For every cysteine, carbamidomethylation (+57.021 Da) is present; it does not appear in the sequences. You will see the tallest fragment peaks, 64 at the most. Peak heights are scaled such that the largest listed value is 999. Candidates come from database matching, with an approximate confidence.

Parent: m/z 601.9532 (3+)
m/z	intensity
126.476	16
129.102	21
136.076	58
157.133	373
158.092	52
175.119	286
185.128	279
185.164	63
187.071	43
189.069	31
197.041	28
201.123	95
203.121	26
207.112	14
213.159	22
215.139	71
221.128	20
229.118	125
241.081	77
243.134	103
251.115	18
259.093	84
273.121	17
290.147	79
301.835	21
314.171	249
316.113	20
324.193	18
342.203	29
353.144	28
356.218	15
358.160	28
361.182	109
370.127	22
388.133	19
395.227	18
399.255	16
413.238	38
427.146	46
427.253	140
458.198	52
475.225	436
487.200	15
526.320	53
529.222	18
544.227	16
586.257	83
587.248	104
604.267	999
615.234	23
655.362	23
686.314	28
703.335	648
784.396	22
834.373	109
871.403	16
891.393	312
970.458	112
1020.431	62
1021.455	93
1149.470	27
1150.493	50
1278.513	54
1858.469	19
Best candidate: ALELVEEEGMVENADR
Confidence in the match: confident
Formula: C74H122N20O30S | Explained intensity: 90% | Bonds covered: 14 of 15 | Source protein: Ornithine aminotransferase (SMACR_02234, A0A8S8ZBE3) | Position in protein: 338-353 | Species: Sordaria macrospora | Observed mass: 1802.838 Da | Order not fixed by the main ion series: A1-L2
Marked peaks:
126.476	16	?
129.102	21	?
136.076	58	?
157.133	373	a2
158.092	52	y1-NH3
175.119	286	y1
185.128	279	b2
185.164	63	int. LV-CO
187.071	43	int. EG
189.069	31	int. GM
197.041	28	?
201.123	95	int. VE-CO
203.121	26	?
207.112	14	?
213.159	22	int. LV
215.139	71	int. LE-CO
221.128	20	?
229.118	125	int. VE
241.081	77	int. EE-H2O
243.134	103	int. LE
251.115	18	?
259.093	84	int. EE
273.121	17	y2-NH3
290.147	79	y2
301.835	21	?
314.171	249	b3
316.113	20	int. EEG
324.193	18	int. ELV-H2O
342.203	29	int. ELV
353.144	28	?
356.218	15	int. LEL
358.160	28	int. VEE
361.182	109	y3
370.127	22	?
388.133	19	int. EEE
395.227	18	?
399.255	16	?
413.238	38	?
427.146	46	?
427.253	140	b4
458.198	52	y4-NH3
475.225	436	y4
487.200	15	int. VEEE
526.320	53	b5
529.222	18	?
544.227	16	?
586.257	83	y5-H2O
587.248	104	y5-NH3
604.267	999	y5
615.234	23	?
655.362	23	b6
686.314	28	y6-NH3
703.335	648	y6
784.396	22	b7
834.373	109	y7
871.403	16	?
891.393	312	y8
970.458	112	b9
1020.431	62	y9
1021.455	93	?
1149.470	27	y10
1150.493	50	?
1278.513	54	y11
1858.469	19	?

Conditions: The specimen is from Sordaria macrospora. Conditions of this sample: strain: R19027 (wild type); genotype: wild type; genome: PRJNA391581; material: mycelium; time: 7 days; medium: BMM liquid medium; method: trypsin digestion, pH 8. The protease here was trypsin.